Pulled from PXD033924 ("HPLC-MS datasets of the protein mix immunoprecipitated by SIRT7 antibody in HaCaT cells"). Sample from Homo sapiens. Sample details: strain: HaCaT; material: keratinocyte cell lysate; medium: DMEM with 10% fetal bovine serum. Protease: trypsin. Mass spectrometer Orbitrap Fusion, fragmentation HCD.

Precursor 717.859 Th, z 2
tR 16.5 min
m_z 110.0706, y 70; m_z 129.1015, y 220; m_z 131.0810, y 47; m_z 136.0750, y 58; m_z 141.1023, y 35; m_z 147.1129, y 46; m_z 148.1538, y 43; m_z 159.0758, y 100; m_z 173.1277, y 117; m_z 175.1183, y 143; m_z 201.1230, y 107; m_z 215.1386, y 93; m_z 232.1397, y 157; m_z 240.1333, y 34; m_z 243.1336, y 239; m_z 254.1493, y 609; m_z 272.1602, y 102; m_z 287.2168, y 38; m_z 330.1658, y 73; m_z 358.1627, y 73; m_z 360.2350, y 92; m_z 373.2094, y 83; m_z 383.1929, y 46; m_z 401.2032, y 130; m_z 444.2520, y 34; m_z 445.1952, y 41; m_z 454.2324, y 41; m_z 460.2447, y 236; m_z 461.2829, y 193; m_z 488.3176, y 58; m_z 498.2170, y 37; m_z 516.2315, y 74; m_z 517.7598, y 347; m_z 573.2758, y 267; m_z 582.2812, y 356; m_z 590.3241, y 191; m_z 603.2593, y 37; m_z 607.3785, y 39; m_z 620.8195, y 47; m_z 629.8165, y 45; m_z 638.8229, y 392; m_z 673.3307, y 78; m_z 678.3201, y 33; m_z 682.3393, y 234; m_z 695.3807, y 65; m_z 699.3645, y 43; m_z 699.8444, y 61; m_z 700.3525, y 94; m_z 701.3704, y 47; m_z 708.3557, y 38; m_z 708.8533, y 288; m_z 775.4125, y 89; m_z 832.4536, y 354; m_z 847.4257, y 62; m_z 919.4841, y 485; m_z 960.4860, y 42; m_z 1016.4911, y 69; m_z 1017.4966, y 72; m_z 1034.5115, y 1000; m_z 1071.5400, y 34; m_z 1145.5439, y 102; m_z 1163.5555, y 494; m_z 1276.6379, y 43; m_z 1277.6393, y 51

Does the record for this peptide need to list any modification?
Yes, as follows: deamidation on N5.

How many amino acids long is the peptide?
A total of 13 residues.

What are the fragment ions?
* 131.0810 = a2
* 159.0758 = b2
* 173.1277 = SL-CO internal
* 175.1183 = y1
* 201.1230 = SL internal
* 215.1386 = LE-CO internal
* 232.1397 = y2
* 243.1336 = LE internal
* 254.1493 = b3-H2O
* 272.1602 = b3
* 330.1658 = SLE internal
* 358.1627 = LEN[+0.9840] internal
* 360.2350 = y3
* 373.2094 = a4
* 383.1929 = b4-H2O
* 401.2032 = b4
* 444.2520 = y4-NH3
* 445.1952 = SLEN[+0.9840] internal
* 460.2447 = y8(2+)
* 461.2829 = y4
* 498.2170 = b5-H2O
* 516.2315 = b5
* 517.7598 = y9(2+)
* 573.2758 = y10-H2O(2+)
* 582.2812 = y10(2+)
* 590.3241 = y5
* 603.2593 = b6
* 629.8165 = y11-H2O(2+)
* 638.8229 = y11(2+)
* 673.3307 = y12-H2O(2+)
* 682.3393 = y12(2+)
* 708.8533 = prec-H2O(2+)
* 832.4536 = y7
* 919.4841 = y8
* 1016.4911 = y9-H2O
* 1017.4966 = y9-H2O M+1
* 1034.5115 = y9
* 1145.5439 = y10-H2O
* 1163.5555 = y10
* 1276.6379 = y11
* 1277.6393 = y11 M+1

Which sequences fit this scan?
1) ASLEN[+0.9840]SLEETKGR: 99%

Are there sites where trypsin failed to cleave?
The count is 1, after K11.

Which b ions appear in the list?
b2, b3, b4, b5 and b6.